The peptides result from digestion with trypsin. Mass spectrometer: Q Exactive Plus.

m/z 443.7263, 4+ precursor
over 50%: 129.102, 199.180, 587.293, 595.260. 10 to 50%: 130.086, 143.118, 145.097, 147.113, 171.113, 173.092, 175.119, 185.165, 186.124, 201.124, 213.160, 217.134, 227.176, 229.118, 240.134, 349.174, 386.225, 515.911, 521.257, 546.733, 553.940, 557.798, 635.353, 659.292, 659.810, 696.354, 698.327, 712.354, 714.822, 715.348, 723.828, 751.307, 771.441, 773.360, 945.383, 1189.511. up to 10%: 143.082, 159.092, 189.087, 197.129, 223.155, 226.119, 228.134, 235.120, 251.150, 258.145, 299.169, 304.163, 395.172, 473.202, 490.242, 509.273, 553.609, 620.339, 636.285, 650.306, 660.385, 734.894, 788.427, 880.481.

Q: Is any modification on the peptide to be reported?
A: No modifications to list.

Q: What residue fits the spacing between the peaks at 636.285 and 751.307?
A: gap=115.022; residue=aspartate (D); residue mass=115.027

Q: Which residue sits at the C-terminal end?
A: Lysine, symbol K.

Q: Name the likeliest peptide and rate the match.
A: IIVEKPFGHDDASSEK
Confidence: 0.99

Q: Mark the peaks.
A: {"y1-H2O": 129.102, "y1-NH3": 130.086, "y1": 147.113, "y3-H2O(2+)": 173.092, "a2": 199.180, "b2": 227.176, "y2-H2O": 258.145, "y9(2+)": 473.202, "y14(3+)": 515.911, "y5": 521.257, "y10(2+)": 546.733, "y15(3+)": 553.609, "y15(3+)+i": 553.940, "y11(2+)": 595.260, "y6": 636.285, "y12-H2O(2+)": 650.306, "b13-H2O(2+)": 696.354, "y13-H2O(2+)": 714.822, "y13(2+)": 723.828, "y7": 751.307, "y14(2+)": 773.360, "y9": 945.383, "y11": 1189.511}

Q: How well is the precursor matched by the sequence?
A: Theoretical m/z = 443.7270, thus error = -1.5 ppm.

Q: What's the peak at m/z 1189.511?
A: m/z 1189.511 corresponds to y11, i.e. the last 11 residues (PFGHDDASSEK), charge 1+.

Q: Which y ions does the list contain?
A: y1, y5, y6, y7, y9, y10, y11, y13, y14 and y15.

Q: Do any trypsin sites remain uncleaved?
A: None present.